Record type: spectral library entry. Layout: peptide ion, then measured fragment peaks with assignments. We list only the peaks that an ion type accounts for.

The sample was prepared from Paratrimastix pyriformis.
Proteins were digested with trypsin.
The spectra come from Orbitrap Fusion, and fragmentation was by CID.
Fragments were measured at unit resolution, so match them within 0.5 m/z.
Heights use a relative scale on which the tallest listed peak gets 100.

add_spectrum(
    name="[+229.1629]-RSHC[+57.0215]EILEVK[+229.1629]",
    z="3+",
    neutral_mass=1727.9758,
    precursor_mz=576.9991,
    data={376.3: (37.5, "y1"), 377.3: (8.8, "y1+i"), 385.8: (10.3, "b4²⁺"), 450.3: (100.0, "b5²⁺"), 475.4: (50.7, "y2"), 476.4: (7.8, "y2+i"), 506.8: (68.9, "b6²⁺"), 560.8: (5.0, "y7²⁺"), 563.4: (63.8, "b7²⁺"), 571.0: (23.2, "precursor-H2O³⁺"), 586.3: (6.7, "y3-H2O"), 593.4: (5.4, "b3-NH3"), 604.4: (52.4, "y3"), 605.3: (9.8, "y3+i"), 610.3: (5.6, "b3"), 628.0: (88.8, "b8²⁺"), 677.4: (22.9, "b9²⁺"), 717.6: (58.4, "y4"), 830.5: (20.4, "y5")}
)
Confidence: 0.99